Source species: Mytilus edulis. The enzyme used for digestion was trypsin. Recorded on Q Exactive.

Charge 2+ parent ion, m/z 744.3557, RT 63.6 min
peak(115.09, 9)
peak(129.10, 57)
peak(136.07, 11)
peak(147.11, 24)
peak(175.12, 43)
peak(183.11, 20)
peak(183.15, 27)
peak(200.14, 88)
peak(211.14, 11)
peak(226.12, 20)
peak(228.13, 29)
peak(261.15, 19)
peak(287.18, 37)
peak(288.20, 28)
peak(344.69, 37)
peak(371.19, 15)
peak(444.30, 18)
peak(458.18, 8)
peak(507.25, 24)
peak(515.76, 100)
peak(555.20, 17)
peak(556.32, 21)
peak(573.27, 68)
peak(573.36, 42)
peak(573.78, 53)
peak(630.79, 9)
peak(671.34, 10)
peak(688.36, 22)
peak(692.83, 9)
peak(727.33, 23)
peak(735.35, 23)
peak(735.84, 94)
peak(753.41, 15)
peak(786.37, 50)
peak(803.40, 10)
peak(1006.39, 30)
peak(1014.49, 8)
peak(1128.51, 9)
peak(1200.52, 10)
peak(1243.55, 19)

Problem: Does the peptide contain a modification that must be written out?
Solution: No.

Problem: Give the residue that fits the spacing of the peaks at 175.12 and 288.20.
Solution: Difference 113.08, in line with leucine or isoleucine (L/I) (residue mass 113.08).

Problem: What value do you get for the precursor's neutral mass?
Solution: Applying (m/z − 1.00728) × 2 yields 1486.697 Da.

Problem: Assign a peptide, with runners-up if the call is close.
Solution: NLDDNIDDERLR 0.99

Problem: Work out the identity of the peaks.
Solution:
mz,ion
175.12,y1
288.20,y2
444.30,y3
688.36,y5
803.40,y6
515.76,y8^2+
630.79,y10^2+
228.13,b2
458.18,b4
556.32,y4-NH3
671.34,y5-NH3
786.37,y6-NH3
507.25,y8-NH3^2+
1243.55,y10-NH3
555.20,b5-NH3
200.14,a2
735.35,precursor-H2O^2+
735.84,precursor-NH3^2+

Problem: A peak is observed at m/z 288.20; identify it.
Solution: m/z 288.20 represents y2, namely the last 2 residues (LR), charge 1+.

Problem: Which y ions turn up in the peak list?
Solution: y1, y2, y3, y5, y6, y8 and y10.

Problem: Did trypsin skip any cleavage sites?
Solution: 1, after R10.

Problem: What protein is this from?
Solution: PABPC (MEDL_46743, A0A8S3TQS4), residues 1005 to 1016; number of other genes with the same peptide: 3.